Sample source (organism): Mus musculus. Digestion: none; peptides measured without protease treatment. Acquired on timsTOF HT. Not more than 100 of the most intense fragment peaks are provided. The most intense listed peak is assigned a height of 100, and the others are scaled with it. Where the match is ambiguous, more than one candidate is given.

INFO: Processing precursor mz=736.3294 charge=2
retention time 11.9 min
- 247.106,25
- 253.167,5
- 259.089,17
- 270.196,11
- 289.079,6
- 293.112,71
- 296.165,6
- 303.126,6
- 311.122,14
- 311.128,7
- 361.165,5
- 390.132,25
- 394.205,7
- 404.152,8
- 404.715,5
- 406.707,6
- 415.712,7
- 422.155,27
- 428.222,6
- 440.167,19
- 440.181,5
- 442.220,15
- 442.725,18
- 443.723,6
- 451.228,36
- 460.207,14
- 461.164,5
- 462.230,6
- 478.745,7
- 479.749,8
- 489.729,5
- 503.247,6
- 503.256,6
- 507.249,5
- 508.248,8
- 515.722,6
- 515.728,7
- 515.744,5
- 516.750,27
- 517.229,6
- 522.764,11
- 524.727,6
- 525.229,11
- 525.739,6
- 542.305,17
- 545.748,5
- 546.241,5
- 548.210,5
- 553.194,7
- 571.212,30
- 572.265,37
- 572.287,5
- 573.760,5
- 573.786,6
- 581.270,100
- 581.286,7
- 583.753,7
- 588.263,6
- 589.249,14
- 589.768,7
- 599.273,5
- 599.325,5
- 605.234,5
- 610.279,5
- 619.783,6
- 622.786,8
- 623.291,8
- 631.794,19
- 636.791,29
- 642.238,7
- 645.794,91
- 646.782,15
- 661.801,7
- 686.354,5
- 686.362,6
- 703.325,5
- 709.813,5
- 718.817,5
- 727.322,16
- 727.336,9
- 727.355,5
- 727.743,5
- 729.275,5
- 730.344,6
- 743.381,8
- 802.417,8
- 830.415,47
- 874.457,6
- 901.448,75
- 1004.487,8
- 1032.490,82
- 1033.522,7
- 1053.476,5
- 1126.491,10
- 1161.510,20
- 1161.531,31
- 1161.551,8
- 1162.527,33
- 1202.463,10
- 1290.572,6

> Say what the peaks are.
253.17: b2-NH3 | 270.20: b2 | 293.11: y2-H2O | 311.12: y2 | 390.13: int. MEE | 406.71: b10-H2O++ | 415.71: b10++ | 422.16: y3-H2O | 440.17: y3 | 442.22: b11-H2O++ | 451.23: b11++ | 516.75: b12++ | 542.31: b6 | 553.19: y4-H2O | 571.21: y4 | 572.27: b13-H2O++ | 581.27: b13++ | 599.33: b7 | 636.79: b14-H2O++ | 642.24: y5 | 645.79: b14++ | 686.36: b8 | 727.32: precursor-H2O++ | 729.28: y6 | 743.38: b9 | 802.42: a10 | 830.42: b10 | 901.45: b11 | 1032.49: b12 | 1161.53: b13 | 1162.53: b13 13C | 1202.46: y13 | 1290.57: b14

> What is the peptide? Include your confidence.
IRAGGSGSGSAMEEY
Confidence in the match: 99%
Other candidates: none close

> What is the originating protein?
Seminal vesicle secretory protein 5 (Svs5, P30933), residues 42 to 56.